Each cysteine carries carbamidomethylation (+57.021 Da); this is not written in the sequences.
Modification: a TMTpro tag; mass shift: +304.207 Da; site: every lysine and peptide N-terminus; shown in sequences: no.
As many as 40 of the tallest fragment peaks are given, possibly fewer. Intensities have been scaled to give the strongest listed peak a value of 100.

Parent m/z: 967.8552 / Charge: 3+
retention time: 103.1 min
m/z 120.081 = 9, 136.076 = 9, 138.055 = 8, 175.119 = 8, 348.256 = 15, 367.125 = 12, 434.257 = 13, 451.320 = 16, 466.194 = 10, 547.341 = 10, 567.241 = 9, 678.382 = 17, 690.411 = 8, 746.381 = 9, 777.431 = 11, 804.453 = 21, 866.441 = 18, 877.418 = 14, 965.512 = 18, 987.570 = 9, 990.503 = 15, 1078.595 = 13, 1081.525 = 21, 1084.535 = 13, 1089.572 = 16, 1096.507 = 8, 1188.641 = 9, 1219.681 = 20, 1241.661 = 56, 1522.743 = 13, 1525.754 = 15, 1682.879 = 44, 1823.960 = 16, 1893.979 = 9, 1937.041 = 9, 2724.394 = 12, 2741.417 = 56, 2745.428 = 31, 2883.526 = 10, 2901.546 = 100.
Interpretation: ELMMGVLGPLSIDPNMLNAQK + a sodium ion in place of a proton (+21.982 Da) (site open) - uncertain
Annotation:
m/z 120.081 = 9 [none], 136.076 = 9 [none], 138.055 = 8 [none], 175.119 = 8 [none], 348.256 = 15 [none], 367.125 = 12 [none], 434.257 = 13 [b1], 451.320 = 16 [y1], 466.194 = 10 [none], 547.341 = 10 [b2], 567.241 = 9 [none], 678.382 = 17 [b3], 690.411 = 8 [none], 746.381 = 9 [none], 777.431 = 11 [none], 804.453 = 21 [none], 866.441 = 18 [b5], 877.418 = 14 [none], 965.512 = 18 [b6], 987.570 = 9 [none], 990.503 = 15 [none], 1078.595 = 13 [b7], 1081.525 = 21 [none], 1084.535 = 13 [none], 1089.572 = 16 [none], 1096.507 = 8 [none], 1188.641 = 9 [none], 1219.681 = 20 [y8], 1241.661 = 56 [none], 1522.743 = 13 [none], 1525.754 = 15 [none], 1682.879 = 44 [b13], 1823.960 = 16 [y14], 1893.979 = 9 [b15], 1937.041 = 9 [y15], 2724.394 = 12 [none], 2741.417 = 56 [none], 2745.428 = 31 [none], 2883.526 = 10 [none], 2901.546 = 100 [p].

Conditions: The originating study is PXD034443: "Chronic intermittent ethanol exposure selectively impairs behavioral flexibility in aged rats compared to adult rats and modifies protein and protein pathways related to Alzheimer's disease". Taxonomy: Rattus norvegicus. Sample conditions: material: hippocampus; time: aged (70 weeks old at start); tmt mix: ethanol gavage and water gavage rats; fraction: 18. The proteins were cleaved with trypsin. The instrument was Q Exactive HF.